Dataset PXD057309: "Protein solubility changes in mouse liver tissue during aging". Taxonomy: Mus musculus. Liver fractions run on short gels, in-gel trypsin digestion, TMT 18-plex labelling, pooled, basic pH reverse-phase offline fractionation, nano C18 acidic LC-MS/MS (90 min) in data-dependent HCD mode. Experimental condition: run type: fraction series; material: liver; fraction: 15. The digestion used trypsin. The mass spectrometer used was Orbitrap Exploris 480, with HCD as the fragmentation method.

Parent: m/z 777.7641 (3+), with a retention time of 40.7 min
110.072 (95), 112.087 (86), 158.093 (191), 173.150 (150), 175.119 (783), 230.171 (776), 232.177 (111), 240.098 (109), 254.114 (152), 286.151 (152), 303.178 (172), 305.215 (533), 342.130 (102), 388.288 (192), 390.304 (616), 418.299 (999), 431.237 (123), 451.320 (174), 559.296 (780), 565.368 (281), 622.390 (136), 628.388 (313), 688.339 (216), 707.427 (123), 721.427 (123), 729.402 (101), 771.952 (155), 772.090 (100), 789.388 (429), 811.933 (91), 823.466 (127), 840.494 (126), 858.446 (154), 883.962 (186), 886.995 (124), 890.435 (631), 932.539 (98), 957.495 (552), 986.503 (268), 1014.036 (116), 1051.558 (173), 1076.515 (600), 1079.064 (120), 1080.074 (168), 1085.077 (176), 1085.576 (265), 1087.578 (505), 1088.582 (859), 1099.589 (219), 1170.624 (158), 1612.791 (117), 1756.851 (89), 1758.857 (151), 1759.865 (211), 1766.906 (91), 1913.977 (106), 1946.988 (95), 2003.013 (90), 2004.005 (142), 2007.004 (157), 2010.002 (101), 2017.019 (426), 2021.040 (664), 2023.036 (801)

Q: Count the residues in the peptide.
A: 14 residues in total.

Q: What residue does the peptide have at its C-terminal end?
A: R (arginine).

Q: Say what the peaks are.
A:
y1 +R: 175.119
y2 +Q: 303.178
y3 +Q: 431.237
y4 +Q: 559.296
y5 +E: 688.339
y6 +T: 789.388
y7 +T: 890.435
y8 +W: 1076.515
y10²⁺ +NK(+304.21): 811.933
y12 +GS: 1766.906
y12²⁺: 883.962
y13 +F: 1913.977
y13²⁺: 957.495
b1 +(+304.21)-I: 418.299
b2 +F: 565.368
b3 +G: 622.390
b5 +SN: 823.466
b6²⁺ +K(+304.21): 628.388
b7²⁺ +W: 721.427
b8²⁺ +T: 771.952
b10²⁺ +TE: 886.995
y1-NH3: 158.093
y2-NH3: 286.151
a1: 390.304
p-NH3³⁺: 772.090
imm. R-NH3: 112.087
intact tag: 305.215

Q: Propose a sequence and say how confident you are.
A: (+304.21)-IFGSNK(+304.21)WTTEQQQR
ID confidence: 99%

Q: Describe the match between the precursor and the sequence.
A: The error is +3.3 ppm relative to the theoretical m/z of 777.7616.

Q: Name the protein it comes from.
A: ADP-ribosylation factor-like protein 6-interacting protein 1 (Arl6ip1, Q9JKW0), residues 91 to 104.

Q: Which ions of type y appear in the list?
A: y1, y2, y3, y4, y5, y6, y7, y8, y10, y12 and y13.

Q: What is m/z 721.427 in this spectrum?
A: The signal at m/z 721.427 is annotated b7²⁺: the first 7 residues (IFGSNKW), charge 2+.